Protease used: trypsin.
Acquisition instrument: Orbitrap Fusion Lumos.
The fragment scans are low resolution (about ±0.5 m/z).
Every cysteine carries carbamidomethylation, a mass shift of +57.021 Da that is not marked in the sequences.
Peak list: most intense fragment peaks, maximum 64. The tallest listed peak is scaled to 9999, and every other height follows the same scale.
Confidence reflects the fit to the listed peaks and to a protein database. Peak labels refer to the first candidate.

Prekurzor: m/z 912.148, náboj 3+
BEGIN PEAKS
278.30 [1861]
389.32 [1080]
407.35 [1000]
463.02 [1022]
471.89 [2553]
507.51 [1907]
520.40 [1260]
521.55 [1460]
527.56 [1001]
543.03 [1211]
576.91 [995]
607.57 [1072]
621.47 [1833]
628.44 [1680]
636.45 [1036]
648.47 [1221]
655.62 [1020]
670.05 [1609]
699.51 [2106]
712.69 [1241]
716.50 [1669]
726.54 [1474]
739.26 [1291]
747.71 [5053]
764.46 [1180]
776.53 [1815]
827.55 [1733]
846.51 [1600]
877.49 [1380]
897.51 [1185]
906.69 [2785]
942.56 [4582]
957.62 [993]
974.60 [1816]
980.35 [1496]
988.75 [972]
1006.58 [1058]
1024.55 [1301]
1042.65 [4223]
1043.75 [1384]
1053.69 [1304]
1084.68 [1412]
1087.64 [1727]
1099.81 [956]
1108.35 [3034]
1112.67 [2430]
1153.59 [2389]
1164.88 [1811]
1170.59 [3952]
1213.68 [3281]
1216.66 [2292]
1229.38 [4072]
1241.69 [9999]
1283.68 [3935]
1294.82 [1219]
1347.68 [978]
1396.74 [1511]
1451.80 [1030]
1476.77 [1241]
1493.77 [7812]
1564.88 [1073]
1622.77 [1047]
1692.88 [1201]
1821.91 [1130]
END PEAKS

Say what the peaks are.
| m/z | ion |
|---|---|
| 278.30 | y(2)+ |
| 407.35 | y(3)+ |
| 520.40 | y(4)+ |
| 648.47 | y(5)+ |
| 776.53 | y(6)+ |
| 1042.65 | y(8)+ |
| 1170.59 | y(9)+ |
| 1283.68 | y(10)+ |
| 1396.74 | y(11)+ |
| 1493.77 | y(12)+ |
| 747.71 | y(12)++ |
| 1622.77 | y(13)+ |
| 628.44 | b(5)+ |
| 827.55 | b(7)+ |
| 942.56 | b(8)+ |
| 471.89 | b(8)++ |
| 521.55 | b(9)++ |
| 1112.67 | b(10)+ |
| 1241.69 | b(11)+ |
| 621.47 | b(11)++ |
| 670.05 | b(12)++ |
| 1451.80 | b(13)+ |
| 726.54 | b(13)++ |
| 1564.88 | b(14)+ |
| 1692.88 | b(15)+ |
| 1821.91 | b(16)+ |
| 980.35 | b(17)++ |
| 1108.35 | b(19)++ |
| 1164.88 | b(20)++ |
| 1229.38 | b(21)++ |
| 1294.82 | b(22)++ |
| 1153.59 | y(9)-NH3+ |
| 1476.77 | y(12)-NH3+ |
| 1084.68 | a(10)+ |
| 739.26 | b(19)+++ or y(12)-NH3++ |
| 1024.55 | y(8)-H2O+ or b(9)-NH3+ |
| 1043.75 | y(8)+ M+1 |

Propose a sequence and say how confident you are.
- LQRTEAKDVAEPLLQEHQQIEMK - almost certain

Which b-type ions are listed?
b5, b7, b8, b9, b10, b11, b12, b13, b14, b15, b16, b17, b19, b20, b21 and b22.

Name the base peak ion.
For m/z 1241.69, the assignment is b(11)+: the first 11 residues (LQRTEAKDVAE), charge 1+.

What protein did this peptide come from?
Anion exchange protein (SLC4A1, A0ABM5GRM5), residues 248 to 270.

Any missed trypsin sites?
Cleavage was missed after R3 and K7, for a total of 2.